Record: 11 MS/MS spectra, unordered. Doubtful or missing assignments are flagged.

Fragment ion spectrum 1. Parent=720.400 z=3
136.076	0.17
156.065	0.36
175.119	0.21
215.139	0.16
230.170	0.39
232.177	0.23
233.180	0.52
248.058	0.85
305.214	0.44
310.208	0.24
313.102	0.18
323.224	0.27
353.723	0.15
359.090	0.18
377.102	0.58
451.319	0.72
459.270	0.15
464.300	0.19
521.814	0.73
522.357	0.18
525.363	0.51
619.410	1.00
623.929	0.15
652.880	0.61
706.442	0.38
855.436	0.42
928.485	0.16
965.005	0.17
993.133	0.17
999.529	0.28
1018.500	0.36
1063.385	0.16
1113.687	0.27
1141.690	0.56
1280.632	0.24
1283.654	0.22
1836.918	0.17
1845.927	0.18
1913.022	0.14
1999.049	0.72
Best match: [+304.2071]-K[+304.2071]SMSVYC[+45.9877]SPAK[+304.2071]
Confidence: very likely, 90%
Runners-up: none in contention
Source protein: Sarcoplasmic/endoplasmic reticulum calcium ATPase 1 (Atp2a1, Q8R429)
Location: 492-502
Peak assignments: {"451.319": "y1+", "522.357": "y2+", "619.410": "y3+", "310.208": "y3++", "706.442": "y4+", "353.723": "y4++", "855.436": "y5+", "1018.500": "y6+", "521.814": "b4++", "1141.690": "b5+", "652.880": "b6++", "1113.687": "a5+", "136.076": "imm. Y", "305.214": "cleaved tag"}

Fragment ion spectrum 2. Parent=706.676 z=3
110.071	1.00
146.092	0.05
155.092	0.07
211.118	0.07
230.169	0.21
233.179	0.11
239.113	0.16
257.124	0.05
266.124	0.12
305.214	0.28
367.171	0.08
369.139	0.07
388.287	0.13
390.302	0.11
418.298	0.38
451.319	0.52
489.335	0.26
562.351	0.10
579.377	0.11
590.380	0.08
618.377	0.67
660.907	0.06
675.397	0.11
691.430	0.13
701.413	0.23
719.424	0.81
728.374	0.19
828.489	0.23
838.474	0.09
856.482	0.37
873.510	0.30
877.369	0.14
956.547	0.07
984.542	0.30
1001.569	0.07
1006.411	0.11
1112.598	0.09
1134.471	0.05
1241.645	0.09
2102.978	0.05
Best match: [+304.2071]-LAETHQQEC[+45.9877]C[+45.9877]QK[+304.2071]
Confidence: very likely, 90%
Runners-up: none in contention
Source protein: Sorting nexin-5 (Snx5, Q9D8U8)
Location: 338-349
Peak assignments: {"451.319": "y1+", "579.377": "y2+", "728.374": "y3+", "877.369": "y4+", "1006.411": "y5+", "1134.471": "y6+", "418.298": "b1+", "489.335": "b2+", "618.377": "b3+", "719.424": "b4+", "856.482": "b5+", "984.542": "b6+", "1112.598": "b7+", "1241.645": "b8+", "562.351": "y2-NH3+", "701.413": "b4-H2O+", "838.474": "b5-H2O+", "390.302": "a1+", "590.380": "a3+", "691.430": "a4+", "828.489": "a5+", "956.547": "a6+", "211.118": "internal-TH-CO", "239.113": "internal-TH", "257.124": "internal-QQ", "266.124": "internal-HQ", "367.171": "internal-THQ", "110.071": "imm. H", "305.214": "cleaved tag"}

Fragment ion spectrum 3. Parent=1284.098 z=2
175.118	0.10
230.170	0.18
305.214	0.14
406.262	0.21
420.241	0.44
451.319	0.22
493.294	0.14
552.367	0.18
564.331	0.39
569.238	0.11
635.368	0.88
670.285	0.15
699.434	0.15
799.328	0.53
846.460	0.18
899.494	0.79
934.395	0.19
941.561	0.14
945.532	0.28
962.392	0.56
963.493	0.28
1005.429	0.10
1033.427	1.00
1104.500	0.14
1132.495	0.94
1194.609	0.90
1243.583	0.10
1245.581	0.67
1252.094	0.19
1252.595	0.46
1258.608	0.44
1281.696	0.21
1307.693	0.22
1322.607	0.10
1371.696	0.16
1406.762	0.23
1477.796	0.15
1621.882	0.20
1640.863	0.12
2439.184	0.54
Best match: [+304.2071]-DC[+45.9877]TEYAVLPM[+15.9949]DGATLAEVM[+15.9949]R
Confidence: very likely, 90%
Runners-up: none in contention
Source protein: Clustered mitochondria protein homolog (Cluh, Q5SW19)
Location: 763-782
Peak assignments: {"175.118": "y1+", "963.493": "y9+", "1322.607": "y12+", "420.241": "b1+", "569.238": "b2+", "670.285": "b3+", "799.328": "b4+", "962.392": "b5+", "1033.427": "b6+", "1132.495": "b7+", "1245.581": "b8+", "899.494": "y9-CH4SO+", "1258.608": "y12-CH4SO+", "1371.696": "y13-CH4SO+", "934.395": "a5+", "1005.429": "a6+", "1104.500": "a7+", "1252.094": "p-CH4SO++", "305.214": "cleaved tag", "1252.595": "p-CH4SO++ M+1"}

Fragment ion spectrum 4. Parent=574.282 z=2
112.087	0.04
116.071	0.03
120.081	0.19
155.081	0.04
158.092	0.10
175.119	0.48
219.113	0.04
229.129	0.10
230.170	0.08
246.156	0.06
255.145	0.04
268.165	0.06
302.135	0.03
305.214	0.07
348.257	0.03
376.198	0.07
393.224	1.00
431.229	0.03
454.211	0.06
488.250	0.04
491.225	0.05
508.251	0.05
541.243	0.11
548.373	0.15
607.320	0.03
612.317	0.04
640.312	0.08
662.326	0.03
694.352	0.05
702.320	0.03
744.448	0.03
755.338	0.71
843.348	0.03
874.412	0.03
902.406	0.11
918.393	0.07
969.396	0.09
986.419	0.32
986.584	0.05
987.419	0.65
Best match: [+304.2071]-C[+45.9877]SVDFAR
Confidence: very likely, 90%
Runners-up: none in contention
Source protein: Leukotriene A-4 hydrolase (Lta4h, P24527)
Location: 26-32
Peak assignments: {"175.119": "y1+", "246.156": "y2+", "393.224": "y3+", "508.251": "y4+", "607.320": "y5+", "694.352": "y6+", "454.211": "b1+", "541.243": "b2+", "640.312": "b3+", "755.338": "b4+", "902.406": "b5+", "158.092": "y1-NH3+", "229.129": "y2-NH3+", "376.198": "y3-NH3+", "491.225": "y4-NH3+", "612.317": "a3+", "874.412": "a5+", "219.113": "internal-FA", "302.135": "internal-SVD", "112.087": "imm. R-NH3", "120.081": "imm. F", "305.214": "cleaved tag"}

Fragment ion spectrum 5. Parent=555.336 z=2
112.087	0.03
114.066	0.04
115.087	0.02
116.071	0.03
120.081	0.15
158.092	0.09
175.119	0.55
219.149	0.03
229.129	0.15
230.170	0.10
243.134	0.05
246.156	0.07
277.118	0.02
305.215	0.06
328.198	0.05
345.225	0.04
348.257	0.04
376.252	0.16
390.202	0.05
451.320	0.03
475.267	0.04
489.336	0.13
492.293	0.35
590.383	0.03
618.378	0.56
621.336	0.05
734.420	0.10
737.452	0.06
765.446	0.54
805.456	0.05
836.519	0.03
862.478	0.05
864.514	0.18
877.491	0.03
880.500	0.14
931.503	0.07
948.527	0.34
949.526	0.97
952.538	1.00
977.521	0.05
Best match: [TMTpro]-ALEFVAR
Confidence: near certain, 99%
Runners-up: none in contention
Theoretical neutral mass: 1108.6565 Da
Cleavages seen: 6 of 6
Source protein: Collagen alpha-3(VI) chain (Col6a3, E9PWQ3)
Location: 1516-1522
Peak assignments: {"175.119": "y1+", "246.156": "y2+", "345.225": "y3+", "492.293": "y4+", "621.336": "y5+", "734.420": "y6+", "376.252": "b1+", "489.336": "b2+", "618.378": "b3+", "765.446": "b4+", "864.514": "b5+", "158.092": "y1-NH3+", "229.129": "y2-NH3+", "328.198": "y3-NH3+", "475.267": "y4-NH3+", "348.257": "a1+", "590.383": "a3+", "737.452": "a4+", "836.519": "a5+", "243.134": "internal-LE", "277.118": "internal-EF", "390.202": "internal-LEF", "112.087": "imm. R-NH3", "120.081": "imm. F", "305.215": "cleaved tag"}

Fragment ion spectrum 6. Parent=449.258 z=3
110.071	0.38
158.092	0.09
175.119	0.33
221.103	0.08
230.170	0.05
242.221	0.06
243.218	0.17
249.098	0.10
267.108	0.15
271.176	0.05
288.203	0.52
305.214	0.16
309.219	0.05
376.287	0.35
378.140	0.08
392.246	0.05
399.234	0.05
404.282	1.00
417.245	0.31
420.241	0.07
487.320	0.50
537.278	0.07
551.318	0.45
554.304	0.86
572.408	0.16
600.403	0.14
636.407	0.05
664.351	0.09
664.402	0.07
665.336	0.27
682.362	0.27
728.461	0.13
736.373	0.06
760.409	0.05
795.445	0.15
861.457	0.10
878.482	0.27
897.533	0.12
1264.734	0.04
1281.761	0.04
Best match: [TMTpro]-VM[Oxidation]LQHELR
Confidence: near certain, 99%
Runners-up: none in contention
Theoretical neutral mass: 1344.7508 Da
Cleavages seen: 7 of 7
Source protein: Proteasome activator complex subunit 4 (Psme4, Q5SSW2)
Location: 944-951
Peak assignments: {"175.119": "y1+", "288.203": "y2+", "417.245": "y3+", "554.304": "y4+", "682.362": "y5+", "795.445": "y6+", "404.282": "b1+", "551.318": "b2+", "664.402": "b3+", "158.092": "y1-NH3+", "271.176": "y2-NH3+", "399.234": "y3-H2O+", "537.278": "y4-NH3+", "664.351": "y5-H2O+", "665.336": "y5-NH3+", "878.482": "y7-CH4SO+", "487.320": "b2-CH4SO+", "600.403": "b3-CH4SO+", "728.461": "b4-CH4SO+", "376.287": "a1+", "636.407": "a3+", "249.098": "internal-HE-H2O", "267.108": "internal-HE", "110.071": "imm. H", "305.214": "cleaved tag"}

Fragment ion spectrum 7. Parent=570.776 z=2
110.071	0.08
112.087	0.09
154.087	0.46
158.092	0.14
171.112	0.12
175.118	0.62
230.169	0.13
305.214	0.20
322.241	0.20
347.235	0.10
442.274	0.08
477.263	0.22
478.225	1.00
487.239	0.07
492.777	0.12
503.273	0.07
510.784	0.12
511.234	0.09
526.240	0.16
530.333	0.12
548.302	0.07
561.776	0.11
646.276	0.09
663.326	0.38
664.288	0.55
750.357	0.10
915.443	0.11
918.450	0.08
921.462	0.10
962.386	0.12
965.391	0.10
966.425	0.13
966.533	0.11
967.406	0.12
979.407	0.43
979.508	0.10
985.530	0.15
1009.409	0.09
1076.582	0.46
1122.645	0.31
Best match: [TMTpro]-GDADSSER
Confidence: very likely, 95%
Runners-up: none in contention
Theoretical neutral mass: 1139.5379 Da
Cleavages seen: 5 of 7
Peak assignments: {"175.118": "y1+", "478.225": "y4+", "664.288": "y6+", "477.263": "b2+", "548.302": "b3+", "663.326": "b4+", "750.357": "b5+", "966.425": "b7+", "158.092": "y1-NH3+", "646.276": "y6-H2O+", "112.087": "imm. R-NH3", "305.214": "cleaved tag"}

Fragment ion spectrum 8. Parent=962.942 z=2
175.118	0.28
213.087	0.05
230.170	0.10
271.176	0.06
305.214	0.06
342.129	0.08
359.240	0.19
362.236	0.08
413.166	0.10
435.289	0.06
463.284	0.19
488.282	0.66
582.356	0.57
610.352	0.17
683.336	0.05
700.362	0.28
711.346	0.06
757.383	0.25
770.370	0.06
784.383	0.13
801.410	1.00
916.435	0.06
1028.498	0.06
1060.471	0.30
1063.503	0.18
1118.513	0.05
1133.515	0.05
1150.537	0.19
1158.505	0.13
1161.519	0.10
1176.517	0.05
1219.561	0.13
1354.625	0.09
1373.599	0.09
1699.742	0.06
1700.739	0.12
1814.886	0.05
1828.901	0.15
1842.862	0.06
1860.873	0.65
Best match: unidentified

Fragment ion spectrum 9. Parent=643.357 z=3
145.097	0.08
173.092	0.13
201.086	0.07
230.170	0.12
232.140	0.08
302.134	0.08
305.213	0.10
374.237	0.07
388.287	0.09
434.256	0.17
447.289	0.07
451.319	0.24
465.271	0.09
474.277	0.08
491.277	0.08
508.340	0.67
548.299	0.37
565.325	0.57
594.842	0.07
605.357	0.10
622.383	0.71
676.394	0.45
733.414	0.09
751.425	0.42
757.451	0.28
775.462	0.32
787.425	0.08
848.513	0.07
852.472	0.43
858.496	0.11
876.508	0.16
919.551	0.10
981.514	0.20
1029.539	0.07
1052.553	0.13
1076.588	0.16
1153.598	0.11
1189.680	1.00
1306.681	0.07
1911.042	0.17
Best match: unidentified

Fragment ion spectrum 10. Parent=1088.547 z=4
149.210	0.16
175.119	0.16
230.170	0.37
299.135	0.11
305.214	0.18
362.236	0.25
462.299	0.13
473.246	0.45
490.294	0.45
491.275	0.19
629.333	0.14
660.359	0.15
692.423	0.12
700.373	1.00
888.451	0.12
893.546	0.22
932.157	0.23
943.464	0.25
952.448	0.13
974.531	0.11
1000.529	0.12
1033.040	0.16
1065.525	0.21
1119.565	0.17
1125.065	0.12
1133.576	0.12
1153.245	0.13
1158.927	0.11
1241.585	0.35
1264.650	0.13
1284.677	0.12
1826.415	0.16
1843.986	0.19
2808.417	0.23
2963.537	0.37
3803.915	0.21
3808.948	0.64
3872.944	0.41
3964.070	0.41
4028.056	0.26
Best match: no peptide assigned

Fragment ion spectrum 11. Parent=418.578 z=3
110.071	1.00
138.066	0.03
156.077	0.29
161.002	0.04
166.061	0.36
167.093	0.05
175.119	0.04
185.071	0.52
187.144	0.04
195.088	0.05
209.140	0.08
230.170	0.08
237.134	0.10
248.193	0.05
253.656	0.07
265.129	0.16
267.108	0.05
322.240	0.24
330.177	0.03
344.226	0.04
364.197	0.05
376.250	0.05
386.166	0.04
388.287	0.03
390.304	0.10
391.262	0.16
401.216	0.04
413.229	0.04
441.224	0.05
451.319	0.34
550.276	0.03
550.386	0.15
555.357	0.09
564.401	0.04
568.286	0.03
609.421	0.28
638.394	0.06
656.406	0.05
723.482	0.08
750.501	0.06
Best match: not identified

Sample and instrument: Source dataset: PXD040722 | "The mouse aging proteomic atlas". Source species: Mus musculus. The proteins had been digested by trypsin. Instrument of acquisition: Orbitrap Fusion Lumos.